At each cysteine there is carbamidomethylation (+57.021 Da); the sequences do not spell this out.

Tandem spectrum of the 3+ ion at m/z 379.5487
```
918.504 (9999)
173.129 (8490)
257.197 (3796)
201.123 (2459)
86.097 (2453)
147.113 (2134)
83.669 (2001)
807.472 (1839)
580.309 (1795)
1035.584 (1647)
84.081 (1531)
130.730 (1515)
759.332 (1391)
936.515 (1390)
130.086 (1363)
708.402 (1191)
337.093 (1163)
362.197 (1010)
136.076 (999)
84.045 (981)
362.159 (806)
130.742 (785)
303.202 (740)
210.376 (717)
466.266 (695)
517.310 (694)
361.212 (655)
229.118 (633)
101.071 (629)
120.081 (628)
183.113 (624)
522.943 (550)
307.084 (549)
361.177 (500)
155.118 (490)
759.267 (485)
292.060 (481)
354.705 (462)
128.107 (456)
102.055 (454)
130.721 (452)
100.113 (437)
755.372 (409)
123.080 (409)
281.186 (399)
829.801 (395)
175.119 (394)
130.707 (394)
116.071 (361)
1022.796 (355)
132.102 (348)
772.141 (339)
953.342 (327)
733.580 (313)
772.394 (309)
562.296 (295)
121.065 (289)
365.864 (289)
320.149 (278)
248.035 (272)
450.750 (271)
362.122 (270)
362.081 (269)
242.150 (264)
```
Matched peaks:
147.113 y1 +K
303.202 y3 +GV
466.266 y4 +Y
580.309 y5 +N
708.402 y6 +K
354.705 y6^2
807.472 y7 +V
936.515 y8 +E
1035.584 y9 +V
201.123 b2 +TV
130.086 y1-NH3
918.504 y8-H2O
183.113 b2-H2O
173.129 a2
229.118 VE internal
84.045 imm. E-H2O
84.081 imm. K-NH3
102.055 imm. E
136.076 imm. Y
Leading candidate: TVEVKNYGVK (99%)
Mods: none; Formula: C51H85N13O16; Precursor mass error: +0.5 ppm; Bonds covered: 8 of 9; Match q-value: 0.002; Protein's organism: Homo sapiens; Neutral mass: 1135.624 Da

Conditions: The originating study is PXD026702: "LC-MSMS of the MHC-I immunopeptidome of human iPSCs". The analysed material came from Homo sapiens. The study profiles MHC class I-presented peptides of human induced pluripotent stem cells to find pluripotency-associated peptides that could serve as shared tumor-specific antigens. Three iPSC lines were analysed either untreated or after interferon gamma treatment to raise MHC-I levels, each in two technical injections. The peptides were not produced by a protease digestion step. Recorded on Q Exactive HF.